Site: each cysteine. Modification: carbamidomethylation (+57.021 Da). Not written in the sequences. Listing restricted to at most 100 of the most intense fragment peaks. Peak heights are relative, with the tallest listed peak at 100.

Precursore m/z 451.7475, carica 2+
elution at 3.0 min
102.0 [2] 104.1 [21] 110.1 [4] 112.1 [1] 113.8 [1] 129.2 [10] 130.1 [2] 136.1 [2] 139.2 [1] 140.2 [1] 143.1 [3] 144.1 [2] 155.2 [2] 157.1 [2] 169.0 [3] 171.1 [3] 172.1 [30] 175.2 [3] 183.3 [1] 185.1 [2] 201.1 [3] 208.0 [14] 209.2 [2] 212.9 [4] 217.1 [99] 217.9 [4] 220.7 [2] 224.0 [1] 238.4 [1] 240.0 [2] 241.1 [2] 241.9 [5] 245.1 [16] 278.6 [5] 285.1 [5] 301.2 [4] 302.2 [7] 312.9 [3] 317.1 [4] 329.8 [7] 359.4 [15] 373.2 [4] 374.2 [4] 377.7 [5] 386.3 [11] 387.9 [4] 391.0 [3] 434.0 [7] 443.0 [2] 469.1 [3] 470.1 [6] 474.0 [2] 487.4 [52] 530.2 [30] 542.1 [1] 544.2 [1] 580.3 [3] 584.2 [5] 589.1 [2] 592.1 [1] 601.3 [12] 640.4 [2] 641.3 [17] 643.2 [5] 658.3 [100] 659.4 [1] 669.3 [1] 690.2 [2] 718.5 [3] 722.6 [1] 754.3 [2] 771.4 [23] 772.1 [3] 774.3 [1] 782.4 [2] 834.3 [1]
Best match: unassigned

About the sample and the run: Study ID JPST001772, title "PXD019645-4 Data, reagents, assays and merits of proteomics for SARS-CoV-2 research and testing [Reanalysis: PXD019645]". The digest was prepared with trypsin. Recorded on Orbitrap Fusion Lumos. The fragment scans are low resolution (about ±0.5 m/z).